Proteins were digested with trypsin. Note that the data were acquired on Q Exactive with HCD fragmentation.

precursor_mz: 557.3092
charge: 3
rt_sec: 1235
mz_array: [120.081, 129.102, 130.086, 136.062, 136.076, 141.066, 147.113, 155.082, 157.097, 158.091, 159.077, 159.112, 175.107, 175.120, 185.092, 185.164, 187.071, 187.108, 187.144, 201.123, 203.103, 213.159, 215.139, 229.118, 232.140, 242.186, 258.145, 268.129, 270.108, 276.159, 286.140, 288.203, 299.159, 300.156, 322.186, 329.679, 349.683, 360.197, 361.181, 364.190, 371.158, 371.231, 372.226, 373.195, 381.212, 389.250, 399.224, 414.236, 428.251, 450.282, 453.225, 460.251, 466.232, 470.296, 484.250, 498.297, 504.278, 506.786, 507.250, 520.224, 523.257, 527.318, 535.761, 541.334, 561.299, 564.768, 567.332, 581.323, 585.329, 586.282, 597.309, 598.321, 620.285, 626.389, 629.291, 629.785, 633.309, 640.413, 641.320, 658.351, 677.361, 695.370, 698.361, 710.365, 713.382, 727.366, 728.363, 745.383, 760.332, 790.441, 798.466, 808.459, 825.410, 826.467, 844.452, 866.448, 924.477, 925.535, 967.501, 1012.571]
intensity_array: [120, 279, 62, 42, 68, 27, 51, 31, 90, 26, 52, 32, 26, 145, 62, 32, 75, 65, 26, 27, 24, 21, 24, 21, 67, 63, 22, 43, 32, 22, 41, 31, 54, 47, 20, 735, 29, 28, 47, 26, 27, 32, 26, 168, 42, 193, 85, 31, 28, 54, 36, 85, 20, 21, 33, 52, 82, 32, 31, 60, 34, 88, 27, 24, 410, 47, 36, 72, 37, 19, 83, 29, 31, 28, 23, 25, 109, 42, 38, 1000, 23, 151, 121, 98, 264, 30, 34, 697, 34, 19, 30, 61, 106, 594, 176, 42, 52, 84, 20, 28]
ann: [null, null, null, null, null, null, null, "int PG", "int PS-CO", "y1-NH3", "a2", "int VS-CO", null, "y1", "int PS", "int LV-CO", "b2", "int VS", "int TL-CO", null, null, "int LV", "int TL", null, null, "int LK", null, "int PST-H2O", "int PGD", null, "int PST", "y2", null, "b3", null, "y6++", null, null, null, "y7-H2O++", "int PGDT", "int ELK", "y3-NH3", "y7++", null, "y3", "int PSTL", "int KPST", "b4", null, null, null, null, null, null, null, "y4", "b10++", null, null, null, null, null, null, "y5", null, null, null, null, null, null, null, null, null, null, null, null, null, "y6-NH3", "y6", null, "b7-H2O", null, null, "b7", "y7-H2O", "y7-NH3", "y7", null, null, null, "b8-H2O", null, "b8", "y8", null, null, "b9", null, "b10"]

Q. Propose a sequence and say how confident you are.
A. GELKPSTLVSPGDTIR 99%
Likely also present: KPVGGGAEEVLLDEEK, charge 3, m/z 557.29; its peaks: y1 147.113, y4 520.224, y5 633.309, b9 825.410, b10 924.477